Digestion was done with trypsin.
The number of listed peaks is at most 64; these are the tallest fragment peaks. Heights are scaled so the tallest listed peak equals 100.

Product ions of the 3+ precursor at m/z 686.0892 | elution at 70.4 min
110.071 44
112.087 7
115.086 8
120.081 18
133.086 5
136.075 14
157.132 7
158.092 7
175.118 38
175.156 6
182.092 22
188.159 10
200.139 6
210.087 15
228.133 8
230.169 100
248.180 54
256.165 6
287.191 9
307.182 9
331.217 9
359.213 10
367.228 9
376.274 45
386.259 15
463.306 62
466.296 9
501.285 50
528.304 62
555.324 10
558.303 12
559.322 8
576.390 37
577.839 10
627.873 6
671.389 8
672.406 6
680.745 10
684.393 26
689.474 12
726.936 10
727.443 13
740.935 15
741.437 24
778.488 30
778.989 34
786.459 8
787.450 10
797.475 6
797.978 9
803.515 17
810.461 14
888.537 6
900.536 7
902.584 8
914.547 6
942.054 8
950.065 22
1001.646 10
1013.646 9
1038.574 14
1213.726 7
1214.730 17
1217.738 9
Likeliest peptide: (+229.16)-GVDGLRLDVVNLISK(+229.16)
Estimated confidence: confident
Elemental formula: C86[13C]8H164N22[15N]2O26
Calculated mass: 2055.2458 Da
Bond coverage: 12 of 14
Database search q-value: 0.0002
Stretches of unproven order: R6-D8
Labelled peaks: 112.087 is imm. R-NH3; 200.139 is internal NL-CO; 228.133 is internal NL; 230.169 is intact tag; 287.191 is b1; 376.274 is y1; 386.259 is b2; 463.306 is y2; 501.285 is b3; 528.304 is b8^2; 558.303 is b4; 576.390 is y3; 577.839 is b9^2; 671.389 is b5; 684.393 is b11^2; 689.474 is y4; 740.935 is b12^2; 741.437 is b12^2 13C; 778.488 is y12^2; 778.989 is y12^2 13C; 797.475 is b13^2; 797.978 is b13^2 13C; 803.515 is y5; 810.461 is b6-NH3; 902.584 is y6; 1001.646 is y7; 1038.574 is b8-NH3